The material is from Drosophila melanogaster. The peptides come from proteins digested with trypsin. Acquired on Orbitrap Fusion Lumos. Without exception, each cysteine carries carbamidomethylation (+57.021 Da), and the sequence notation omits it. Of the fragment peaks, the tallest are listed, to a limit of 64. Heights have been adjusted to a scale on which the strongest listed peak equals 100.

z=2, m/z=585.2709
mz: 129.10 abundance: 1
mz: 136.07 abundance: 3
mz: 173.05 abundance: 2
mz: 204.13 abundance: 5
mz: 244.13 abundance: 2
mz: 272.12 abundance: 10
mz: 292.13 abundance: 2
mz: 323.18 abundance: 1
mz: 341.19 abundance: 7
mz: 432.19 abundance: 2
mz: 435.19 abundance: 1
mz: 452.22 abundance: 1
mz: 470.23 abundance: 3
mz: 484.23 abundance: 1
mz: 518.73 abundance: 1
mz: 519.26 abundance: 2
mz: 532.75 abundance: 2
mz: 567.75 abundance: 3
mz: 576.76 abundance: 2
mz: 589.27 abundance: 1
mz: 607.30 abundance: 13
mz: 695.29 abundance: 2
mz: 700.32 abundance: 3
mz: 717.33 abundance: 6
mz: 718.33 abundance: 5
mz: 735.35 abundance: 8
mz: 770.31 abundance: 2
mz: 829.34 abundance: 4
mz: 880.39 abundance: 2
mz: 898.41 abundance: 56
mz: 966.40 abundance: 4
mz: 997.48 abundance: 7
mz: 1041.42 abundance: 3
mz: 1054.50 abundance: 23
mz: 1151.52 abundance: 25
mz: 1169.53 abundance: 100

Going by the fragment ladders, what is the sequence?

From precursor m/z 585.2709 and charge 2+, the neutral mass comes to 1168.527 Da.

Beginning at water plus a proton (19.018), read the y ions from the C-terminus:
y2 204.13: +185.11 = tentatively G + K, order unknown
y3 341.19: +137.06 = H
y4 470.23: +129.04 = E
y5 607.30: +137.07 = H
y6 735.35: +128.05 = Q
y7 898.41: +163.06 = Y
y8 997.48: +99.07 = V
y9 1054.50: +57.02 = G
Mass difference, last y ion to MH+: 115.03 = D

b series | from N-terminus | start H+ (1.007):
b2 173.05: +172.04 = tentatively D + G, order unknown
b3 272.12: +99.07 = V
b4 435.19: +163.07 = Y
b? 829.34: +394.15 = an unresolved gap
b? 966.40: +137.06 = H
How far from the last b ion to MH+ minus water? 185.12 = tentatively G + K, order unknown

Sequence with mass gaps: DGVYQHEH[185.11 Da].

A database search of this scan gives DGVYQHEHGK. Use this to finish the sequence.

GK weighs 185.116, for the gap of 185.11.
Total: 1168.526 Da calculated, 1168.527 Da from the precursor.

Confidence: very high
Peak assignments:
1169.53 → p
898.41 → y7
1054.50 → y9
607.30 → y5
272.12 → b3
735.35 → y6
997.48 → y8
341.19 → y3
717.33 → y6-H2O
718.33 → y6-NH3
204.13 → y2
829.34 → b7
966.40 → b8
136.07 → imm(Y)
470.23 → y4
576.76 → p-NH3++
244.13 → a3
292.13 → internal YQ
173.05 → b2
129.10 → y1-H2O
435.19 → b4
452.22 → y4-H2O
589.27 → y5-H2O
323.18 → y3-H2O